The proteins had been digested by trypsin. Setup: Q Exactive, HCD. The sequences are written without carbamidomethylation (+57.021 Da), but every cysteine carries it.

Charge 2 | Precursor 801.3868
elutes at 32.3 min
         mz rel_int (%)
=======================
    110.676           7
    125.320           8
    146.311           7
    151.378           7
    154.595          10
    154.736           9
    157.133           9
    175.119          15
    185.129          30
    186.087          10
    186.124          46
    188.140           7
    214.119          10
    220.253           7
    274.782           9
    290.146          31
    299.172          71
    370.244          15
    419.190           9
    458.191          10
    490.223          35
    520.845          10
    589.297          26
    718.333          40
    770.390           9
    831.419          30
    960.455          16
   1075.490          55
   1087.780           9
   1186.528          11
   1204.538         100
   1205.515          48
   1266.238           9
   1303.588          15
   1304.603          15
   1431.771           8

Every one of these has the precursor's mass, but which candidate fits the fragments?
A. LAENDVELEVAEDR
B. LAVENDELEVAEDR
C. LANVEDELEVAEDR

Choose C, LANVEDELEVAEDR. b and y ions matched: 9 for A, 10 for B and 13 for C.

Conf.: 0.99
Matched peaks:
a2	157.133
y1	175.119
b2	185.129
int(AN)	186.087
int(NV-CO)	186.124
int(NV)	214.119
y2	290.146
b3	299.172
y3	419.190
int(NVED)	458.191
y4	490.223
y5	589.297
y6	718.333
y7	831.419
y8	960.455
y9	1075.490
y10-H2O	1186.528
y10	1204.538
y11	1303.588